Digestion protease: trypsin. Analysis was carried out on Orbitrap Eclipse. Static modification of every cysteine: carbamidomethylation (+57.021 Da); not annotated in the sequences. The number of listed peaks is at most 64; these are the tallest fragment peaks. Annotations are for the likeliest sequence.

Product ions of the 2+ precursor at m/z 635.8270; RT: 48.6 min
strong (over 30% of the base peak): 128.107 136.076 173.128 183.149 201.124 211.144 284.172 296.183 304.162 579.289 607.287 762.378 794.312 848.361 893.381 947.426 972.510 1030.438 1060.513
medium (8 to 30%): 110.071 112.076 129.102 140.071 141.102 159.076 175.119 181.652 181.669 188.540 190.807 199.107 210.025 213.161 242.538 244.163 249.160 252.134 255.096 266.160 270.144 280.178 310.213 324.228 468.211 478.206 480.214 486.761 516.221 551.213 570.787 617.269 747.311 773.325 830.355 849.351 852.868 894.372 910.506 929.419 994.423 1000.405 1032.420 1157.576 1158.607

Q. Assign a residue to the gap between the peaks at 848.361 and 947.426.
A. The step is 99.065; valine (V) has residue mass 99.068 and matches it.

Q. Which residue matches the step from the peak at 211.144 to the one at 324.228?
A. The gap is 113.084, which matches leucine or isoleucine (L/I), residue mass 113.084.

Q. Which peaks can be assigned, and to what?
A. 110.071 Imm-H; 129.102 y1-18; 183.149 a2; 211.144 b2; 266.160 y2-18; 284.172 y2; 310.213 internal-PLV; 324.228 b3; 579.289 y10^2; 747.311 y6; 830.355 y7-18; 848.361 y7; 929.419 y8-18; 947.426 y8; 1060.513 y9; 1157.576 y10

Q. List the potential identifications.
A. LPLVTCSTDHK
Confidence: very strong

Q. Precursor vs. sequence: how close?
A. The m/z should be 635.8266 in theory, so the error is +0.6 ppm.

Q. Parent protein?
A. Protein translocase subunit SecD (secD, P9WGP1), residues 248 to 258.

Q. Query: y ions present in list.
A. y2, y6, y7, y8, y9 and y10.

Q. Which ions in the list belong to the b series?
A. b2 and b3.